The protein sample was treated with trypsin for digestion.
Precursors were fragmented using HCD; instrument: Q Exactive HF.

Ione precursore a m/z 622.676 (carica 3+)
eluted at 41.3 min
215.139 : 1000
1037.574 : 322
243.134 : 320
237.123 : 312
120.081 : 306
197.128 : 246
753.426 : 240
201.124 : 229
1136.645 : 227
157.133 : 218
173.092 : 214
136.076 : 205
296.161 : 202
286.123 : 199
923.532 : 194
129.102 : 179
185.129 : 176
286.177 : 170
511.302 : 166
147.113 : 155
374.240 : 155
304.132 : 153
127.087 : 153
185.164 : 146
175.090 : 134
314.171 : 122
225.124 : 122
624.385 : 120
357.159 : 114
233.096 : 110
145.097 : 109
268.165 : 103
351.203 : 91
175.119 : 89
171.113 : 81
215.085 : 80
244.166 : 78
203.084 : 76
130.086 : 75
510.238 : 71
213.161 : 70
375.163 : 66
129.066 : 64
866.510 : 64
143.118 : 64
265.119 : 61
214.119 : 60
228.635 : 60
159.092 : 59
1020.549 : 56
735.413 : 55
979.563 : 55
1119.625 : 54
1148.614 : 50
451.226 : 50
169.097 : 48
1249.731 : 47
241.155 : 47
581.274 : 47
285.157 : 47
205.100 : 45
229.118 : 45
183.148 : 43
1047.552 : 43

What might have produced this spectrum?
ELAMTAIVNGIELHGGLK
Confidence in the match: almost certain, 99%

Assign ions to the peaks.
y1-H2O+ = 129.102; y1-NH3+ = 130.086; internal GI-CO = 143.118; internal TA-CO = 145.097; y1+ = 147.113; internal LA-CO = 157.133; internal GI = 171.113; internal TA = 173.092; internal AM-CO = 175.090; internal LA = 185.129; internal IV-CO = 185.164; internal AM = 203.084; internal MT-CO = 205.100; internal IV = 213.161; internal VN = 214.119; internal MT-H2O = 215.085; a2+ = 215.139; b2-H2O+ = 225.124; internal MT = 233.096; b2+ = 243.134; internal NGI = 285.157; internal AMT-H2O = 286.123; a3+ = 286.177; b3-H2O+ = 296.161; internal AMT = 304.132; b3+ = 314.171; y4+ = 374.240; y5+ = 511.302; y6+ = 624.385; y7-H2O+ = 735.413; y7+ = 753.426; y8+ = 866.510; y9+ = 923.532; y10-NH3+ = 1020.549; y10+ = 1037.574; y11-NH3+ = 1119.625; y11+ = 1136.645; y12+ = 1249.731